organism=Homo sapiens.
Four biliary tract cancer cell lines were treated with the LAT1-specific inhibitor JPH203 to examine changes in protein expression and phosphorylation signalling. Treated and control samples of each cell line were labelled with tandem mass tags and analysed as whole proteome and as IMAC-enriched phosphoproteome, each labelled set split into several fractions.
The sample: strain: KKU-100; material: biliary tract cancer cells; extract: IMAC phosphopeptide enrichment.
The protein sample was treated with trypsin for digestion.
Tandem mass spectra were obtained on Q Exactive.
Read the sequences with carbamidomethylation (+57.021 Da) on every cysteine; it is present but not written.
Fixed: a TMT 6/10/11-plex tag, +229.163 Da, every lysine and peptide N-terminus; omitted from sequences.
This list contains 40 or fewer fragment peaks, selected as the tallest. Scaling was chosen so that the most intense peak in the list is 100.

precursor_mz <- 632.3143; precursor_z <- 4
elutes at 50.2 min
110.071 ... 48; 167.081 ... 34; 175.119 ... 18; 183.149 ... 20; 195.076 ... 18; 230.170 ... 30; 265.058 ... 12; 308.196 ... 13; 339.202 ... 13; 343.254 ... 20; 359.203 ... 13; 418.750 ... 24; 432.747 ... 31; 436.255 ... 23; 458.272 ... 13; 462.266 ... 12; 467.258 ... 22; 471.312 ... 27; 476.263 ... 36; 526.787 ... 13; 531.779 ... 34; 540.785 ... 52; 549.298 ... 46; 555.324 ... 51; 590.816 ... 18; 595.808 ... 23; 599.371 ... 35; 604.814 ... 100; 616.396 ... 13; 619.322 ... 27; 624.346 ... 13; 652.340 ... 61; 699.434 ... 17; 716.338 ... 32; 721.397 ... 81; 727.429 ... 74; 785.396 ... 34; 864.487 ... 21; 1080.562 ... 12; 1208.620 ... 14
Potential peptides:
1) LQQQHSEQPPLQPS(ph)PVM(ox)TR	99%
Mods: phosphorylation on S14 and oxidation on M17; Monoisotopic mass: 2525.2301 Da; Mass error: -0.8 ppm; Bonds covered: 10 of 18; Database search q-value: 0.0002; From protein: Torsin-1A-interacting protein 1 (TOR1AIP1, Q5JTV8); Position in protein: 130-148; Species: Homo sapiens; Order not shown by the fragments: P9-S14, P15-T18
Peak labels: 110.071 immonium H, 175.119 y1, 230.170 tag ion, 265.058 int(PS(ph)), 308.196 int(PPL), 339.202 int(PLQ), 343.254 b1, 359.203 y3-CH4SO, 432.747 b5++, 436.255 int(QPPL), 458.272 y4-CH4SO, 467.258 b6-H2O++, 471.312 b2, 476.263 b6++, 531.779 b7-H2O++, 540.785 b7++, 555.324 y5-CH4SO, 595.808 b8-H2O++, 599.371 b3, 604.814 b8++, 619.322 y5, 699.434 a4, 727.429 b4, 785.396 y7-H3PO4, 864.487 b5, 1080.562 b7, 1208.620 b8